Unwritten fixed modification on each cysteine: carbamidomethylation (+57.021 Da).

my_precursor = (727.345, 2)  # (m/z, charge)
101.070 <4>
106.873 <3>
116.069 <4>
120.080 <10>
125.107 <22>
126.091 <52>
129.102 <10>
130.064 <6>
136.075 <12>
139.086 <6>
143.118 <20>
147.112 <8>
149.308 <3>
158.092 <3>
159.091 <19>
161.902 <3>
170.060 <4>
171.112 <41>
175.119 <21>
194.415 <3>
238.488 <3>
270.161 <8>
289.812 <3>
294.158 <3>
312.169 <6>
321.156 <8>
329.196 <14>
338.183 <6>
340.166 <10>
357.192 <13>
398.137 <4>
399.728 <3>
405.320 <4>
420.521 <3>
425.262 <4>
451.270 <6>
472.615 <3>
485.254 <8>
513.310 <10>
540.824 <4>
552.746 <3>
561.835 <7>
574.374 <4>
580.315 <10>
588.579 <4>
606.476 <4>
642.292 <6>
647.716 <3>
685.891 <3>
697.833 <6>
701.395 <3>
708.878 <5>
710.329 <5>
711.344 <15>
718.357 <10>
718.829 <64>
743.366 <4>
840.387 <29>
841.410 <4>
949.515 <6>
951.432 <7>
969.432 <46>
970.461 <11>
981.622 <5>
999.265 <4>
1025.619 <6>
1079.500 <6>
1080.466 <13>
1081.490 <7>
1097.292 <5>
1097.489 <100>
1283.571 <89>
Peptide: [Acetyl]-KWQEEMELYR
Chance of being right: 99%
Modifications: acetylation on the N-terminus | Chemical formula: C65H96N16O20S | Calculated mass: 1452.6708 Da | Explained intensity: 65% | Bonds covered: 9 of 9 | Source protein: Apolipoprotein A-I (APOA1, P02647) | Residues: 131-140 | Taxon: Homo sapiens | Residues whose order the peaks leave open: none
What each peak is:
m/z 101.070: Imm-Q
m/z 136.075: Imm-Y
m/z 143.118: a1
m/z 158.092: y1-NH3
m/z 159.091: Imm-W
m/z 171.112: b1
m/z 175.119: y1
m/z 321.156: y2-NH3
m/z 329.196: a2
m/z 338.183: y2
m/z 340.166: b2-NH3
m/z 357.192: b2
m/z 451.270: y3
m/z 485.254: b3
m/z 580.315: y4
m/z 642.292: y9²⁺
m/z 711.344: y5
m/z 718.829: p-NH3²⁺
m/z 840.387: y6
m/z 951.432: y7-H2O
m/z 969.432: y7
m/z 1079.500: y8-H2O
m/z 1080.466: y8-NH3
m/z 1097.489: y8
m/z 1283.571: y9

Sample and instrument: Species: Homo sapiens. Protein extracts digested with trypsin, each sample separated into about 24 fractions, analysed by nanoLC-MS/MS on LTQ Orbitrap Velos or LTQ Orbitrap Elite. Proteins were proteolysed with trypsin. Method used for fragmentation: HCD.